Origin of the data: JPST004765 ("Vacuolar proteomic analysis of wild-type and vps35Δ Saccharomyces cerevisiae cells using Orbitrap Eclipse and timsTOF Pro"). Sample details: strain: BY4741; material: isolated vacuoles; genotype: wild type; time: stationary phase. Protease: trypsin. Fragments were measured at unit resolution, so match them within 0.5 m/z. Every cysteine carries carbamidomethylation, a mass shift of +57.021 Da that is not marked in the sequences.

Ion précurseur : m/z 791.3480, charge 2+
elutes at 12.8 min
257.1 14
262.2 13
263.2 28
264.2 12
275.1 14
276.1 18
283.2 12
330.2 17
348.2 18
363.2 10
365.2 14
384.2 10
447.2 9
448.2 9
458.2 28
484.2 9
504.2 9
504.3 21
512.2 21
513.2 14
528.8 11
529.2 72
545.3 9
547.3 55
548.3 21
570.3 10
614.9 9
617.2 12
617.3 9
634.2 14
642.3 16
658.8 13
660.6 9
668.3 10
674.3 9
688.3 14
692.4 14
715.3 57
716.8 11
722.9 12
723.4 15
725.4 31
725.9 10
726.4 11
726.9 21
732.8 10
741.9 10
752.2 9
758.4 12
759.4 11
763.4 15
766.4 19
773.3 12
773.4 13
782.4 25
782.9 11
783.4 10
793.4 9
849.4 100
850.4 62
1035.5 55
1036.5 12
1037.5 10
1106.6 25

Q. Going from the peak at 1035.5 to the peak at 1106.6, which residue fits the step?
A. The residue matching the gap of 71.1 is alanine (A), residue mass 71.0.

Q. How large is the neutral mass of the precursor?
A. With 1.00728 as the proton mass, (m/z − 1.00728) × 2 = 1580.681 Da.

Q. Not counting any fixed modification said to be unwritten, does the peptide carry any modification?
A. Yes, the peptide is modified: oxidation on M3.

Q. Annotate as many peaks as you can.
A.
262.2: y2
504.3: y4
849.4: y7
1035.5: y8
1106.6: y9
726.9: y12²⁺
348.2: b3
547.3: b5
330.2: b3-H2O
458.2: b4-H2O
529.2: b5-H2O
715.3: b6-H2O
782.4: precursor-H2O²⁺
548.3: b5 iso1
850.4: y7 iso1
1036.5: y8 iso1

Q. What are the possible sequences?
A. EAM(+15.99)QAWSEEELSR
Confidence: very strong

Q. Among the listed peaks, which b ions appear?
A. b3 and b5.

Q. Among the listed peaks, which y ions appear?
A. y2, y4, y7, y8, y9 and y12.

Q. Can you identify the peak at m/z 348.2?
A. m/z 348.2 corresponds to b3, i.e. the first 3 residues (EAM), charge 1+.